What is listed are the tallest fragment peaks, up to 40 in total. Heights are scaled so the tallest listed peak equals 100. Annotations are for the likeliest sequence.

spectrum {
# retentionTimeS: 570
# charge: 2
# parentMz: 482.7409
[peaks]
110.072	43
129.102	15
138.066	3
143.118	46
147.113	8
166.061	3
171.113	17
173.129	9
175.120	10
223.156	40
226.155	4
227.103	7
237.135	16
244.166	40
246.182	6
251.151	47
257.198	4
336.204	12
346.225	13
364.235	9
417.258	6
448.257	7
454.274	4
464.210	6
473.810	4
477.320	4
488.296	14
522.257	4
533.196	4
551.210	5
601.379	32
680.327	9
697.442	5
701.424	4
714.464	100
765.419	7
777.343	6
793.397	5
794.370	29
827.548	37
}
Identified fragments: y1-H2O = 129.102; a2 = 143.118; y1 = 147.113; b2 = 171.113; y2-H2O = 226.155; y2 = 244.166; y4 = 522.257; y6 = 680.327; y7-NH3 = 777.343; y7 = 794.370
Proposed peptide: AVNGTYDPK 99%
PTMs: none; Molecular formula: C42H65N11O15; Matched intensity: 27%; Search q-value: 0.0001; Protein match: Glyceraldehyde 3-phosphate phosphatase (MMP0939, Q6LYP9); Location: 68-76; Species: Methanococcus maripaludis; Observed mass: 963.467 Da
Likely interfering peptide: HLLLAGGKR (2+), giving y1 = 175.120; b2 = 251.151; b3 = 364.235; y4 = 417.258; b4 = 477.320; y5 = 488.296; y6 = 601.379; y7 = 714.464; y8 = 827.548

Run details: Species listed for the study: Nitratidesulfovibrio vulgaris str. Hildenborough and Methanococcus maripaludis S2. Conditions of this sample: treatment: monoculture; material: whole cells; medium: CCMA medium, anaerobic, 37 °C; time: stationary phase. The peptides come from proteins digested with trypsin. Spectra were acquired by HCD fragmentation; the instrument was Orbitrap Exploris 480.